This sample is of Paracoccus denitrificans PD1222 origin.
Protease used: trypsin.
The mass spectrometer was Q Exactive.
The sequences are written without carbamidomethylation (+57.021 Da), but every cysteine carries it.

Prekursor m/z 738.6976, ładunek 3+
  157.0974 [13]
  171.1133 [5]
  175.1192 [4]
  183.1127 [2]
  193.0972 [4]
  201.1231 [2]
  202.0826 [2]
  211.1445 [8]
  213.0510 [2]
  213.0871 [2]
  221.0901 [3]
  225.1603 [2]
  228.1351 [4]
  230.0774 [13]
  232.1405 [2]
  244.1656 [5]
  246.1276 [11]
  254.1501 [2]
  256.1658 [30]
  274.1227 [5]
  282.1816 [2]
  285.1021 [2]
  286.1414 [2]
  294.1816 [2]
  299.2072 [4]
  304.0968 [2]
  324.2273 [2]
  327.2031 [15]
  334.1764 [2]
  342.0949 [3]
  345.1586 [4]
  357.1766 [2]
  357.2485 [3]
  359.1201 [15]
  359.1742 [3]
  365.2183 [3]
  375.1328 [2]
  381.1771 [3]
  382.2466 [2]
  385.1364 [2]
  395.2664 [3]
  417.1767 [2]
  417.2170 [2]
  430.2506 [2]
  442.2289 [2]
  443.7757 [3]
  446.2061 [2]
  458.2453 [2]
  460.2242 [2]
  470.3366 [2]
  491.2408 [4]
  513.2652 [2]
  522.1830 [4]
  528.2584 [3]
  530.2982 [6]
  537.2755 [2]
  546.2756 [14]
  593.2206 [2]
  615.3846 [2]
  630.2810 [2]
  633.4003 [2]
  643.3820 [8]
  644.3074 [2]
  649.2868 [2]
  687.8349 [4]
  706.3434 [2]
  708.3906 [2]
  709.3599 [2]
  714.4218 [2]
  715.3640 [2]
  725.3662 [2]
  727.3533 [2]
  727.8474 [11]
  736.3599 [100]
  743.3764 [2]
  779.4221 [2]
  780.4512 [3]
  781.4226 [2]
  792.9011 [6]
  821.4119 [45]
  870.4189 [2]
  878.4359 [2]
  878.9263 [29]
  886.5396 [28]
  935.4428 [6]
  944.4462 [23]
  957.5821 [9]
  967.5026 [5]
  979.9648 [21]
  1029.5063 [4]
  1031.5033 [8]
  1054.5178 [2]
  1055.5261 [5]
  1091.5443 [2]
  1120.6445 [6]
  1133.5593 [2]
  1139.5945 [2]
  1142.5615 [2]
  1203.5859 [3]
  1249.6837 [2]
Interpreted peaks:
175.1192,y1
232.1405,y2
935.4428,y8
1091.5443,y9
546.2756,y9++
687.8349,y12++
736.3599,y13++
792.9011,y14++
821.4119,y15++
878.9263,y16++
944.4462,y17++
979.9648,y18++
1029.5063,y19++
157.0974,b2
256.1658,b3
327.2031,b4
458.2453,b5
743.3764,b8
727.3533,y13-H2O++
727.8474,y13-NH3++
870.4189,y16-NH3++
725.3662,b8-H2O
299.2072,a4
430.2506,a5
171.1133,internal VA
211.1445,internal LP
286.1414,internal DGL
304.0968,internal MDG
365.2183,internal GLPP
375.1328,internal AMDG
381.1771,internal PPAD
537.2755,internal PPADR
Peptide: GVVAMDGLPPADRPEVCFAGR (very strong)
Mass error: -0.5 ppm; Share of listed intensity explained: 60%; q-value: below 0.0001; Protein match: Probable GTP-binding protein EngB (engB, A1B0E6); Location: 32-52; Taxon: Paracoccus denitrificans; Measured neutral mass: 2213.071 Da